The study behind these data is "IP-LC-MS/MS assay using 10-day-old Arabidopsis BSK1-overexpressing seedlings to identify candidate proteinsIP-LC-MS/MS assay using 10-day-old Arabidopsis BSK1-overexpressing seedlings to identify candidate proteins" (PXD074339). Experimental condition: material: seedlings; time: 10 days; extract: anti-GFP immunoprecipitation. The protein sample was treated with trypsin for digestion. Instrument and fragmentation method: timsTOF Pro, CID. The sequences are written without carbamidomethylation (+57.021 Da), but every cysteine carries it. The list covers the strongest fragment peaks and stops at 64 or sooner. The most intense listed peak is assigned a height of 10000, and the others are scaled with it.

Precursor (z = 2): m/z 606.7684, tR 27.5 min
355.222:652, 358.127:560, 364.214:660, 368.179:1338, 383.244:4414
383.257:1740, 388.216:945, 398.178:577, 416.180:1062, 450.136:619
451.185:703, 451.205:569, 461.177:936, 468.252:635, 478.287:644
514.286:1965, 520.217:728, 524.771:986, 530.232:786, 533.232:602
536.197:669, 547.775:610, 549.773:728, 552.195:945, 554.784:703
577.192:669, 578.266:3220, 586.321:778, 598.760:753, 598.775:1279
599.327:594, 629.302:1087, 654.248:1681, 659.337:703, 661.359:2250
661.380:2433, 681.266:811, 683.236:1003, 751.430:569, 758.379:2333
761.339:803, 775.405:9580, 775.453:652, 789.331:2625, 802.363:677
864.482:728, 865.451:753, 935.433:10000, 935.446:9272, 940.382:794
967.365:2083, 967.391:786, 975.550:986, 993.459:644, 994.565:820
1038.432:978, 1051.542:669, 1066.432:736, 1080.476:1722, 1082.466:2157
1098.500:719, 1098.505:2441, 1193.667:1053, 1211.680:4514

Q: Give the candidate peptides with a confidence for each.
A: GGYCNFMHVK - 99%

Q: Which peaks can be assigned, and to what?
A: 935.433 y7; 775.405 y6; 383.244 y3; 578.266 y9 2+; 758.379 y6-NH3; 661.359 y5; 967.365 b8; 514.286 y4; 368.179 int(MHV); 416.180 int(FMH); 552.195 b5; 1066.432 b9; 1098.500 y8

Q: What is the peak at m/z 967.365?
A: The identity of the m/z 967.365 peak is b8: the first 8 residues (GGYCNFMH), charge 1+.

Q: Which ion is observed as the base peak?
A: The peak at m/z 935.433 is the ion y7, which here means the last 7 residues (CNFMHVK), charge 1+.

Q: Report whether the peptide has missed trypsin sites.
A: Missed cleavages: none.